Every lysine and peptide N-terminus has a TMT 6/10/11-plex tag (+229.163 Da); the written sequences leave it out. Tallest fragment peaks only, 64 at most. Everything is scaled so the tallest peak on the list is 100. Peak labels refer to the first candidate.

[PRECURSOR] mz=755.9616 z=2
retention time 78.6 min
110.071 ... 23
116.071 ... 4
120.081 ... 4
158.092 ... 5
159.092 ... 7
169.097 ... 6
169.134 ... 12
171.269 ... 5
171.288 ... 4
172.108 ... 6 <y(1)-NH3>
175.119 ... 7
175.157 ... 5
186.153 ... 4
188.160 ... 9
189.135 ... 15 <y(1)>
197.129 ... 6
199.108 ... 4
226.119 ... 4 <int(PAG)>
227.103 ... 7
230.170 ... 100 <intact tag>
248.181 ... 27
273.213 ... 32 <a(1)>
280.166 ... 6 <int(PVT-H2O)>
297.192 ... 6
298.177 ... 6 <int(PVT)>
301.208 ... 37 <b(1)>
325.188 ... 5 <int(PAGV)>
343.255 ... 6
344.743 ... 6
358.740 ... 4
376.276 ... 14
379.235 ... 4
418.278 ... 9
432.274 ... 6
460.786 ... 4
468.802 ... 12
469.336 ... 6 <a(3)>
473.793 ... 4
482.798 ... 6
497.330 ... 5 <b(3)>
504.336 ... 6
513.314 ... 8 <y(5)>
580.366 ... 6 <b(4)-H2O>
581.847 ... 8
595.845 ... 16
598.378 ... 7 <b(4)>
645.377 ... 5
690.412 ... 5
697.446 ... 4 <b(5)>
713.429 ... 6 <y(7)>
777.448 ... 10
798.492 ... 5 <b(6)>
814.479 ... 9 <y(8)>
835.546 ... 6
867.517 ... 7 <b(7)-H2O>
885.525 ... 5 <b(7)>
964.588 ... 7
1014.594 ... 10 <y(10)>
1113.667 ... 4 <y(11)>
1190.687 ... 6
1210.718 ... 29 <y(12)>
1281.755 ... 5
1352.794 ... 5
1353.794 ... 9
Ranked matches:
- APVTVTSLPAGVR(me) (confidence 90%)
Formula: C65[13C]4H120N17[15N]O19; Theoretical neutral mass: 1509.9082 Da; Mass error: +0.3 ppm; Species: Homo sapiens; Residues the ladder does not order: P9-V12

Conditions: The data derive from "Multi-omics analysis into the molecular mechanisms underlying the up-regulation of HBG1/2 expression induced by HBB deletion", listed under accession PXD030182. In terms of species, the sample is from Homo sapiens. The sample: strain: HUDEP2; material: cells; mixed conditions: wild type and HBB knockout. Proteins were subjected to digestion with trypsin. Fragmentation: HCD; instrument: LTQ Orbitrap.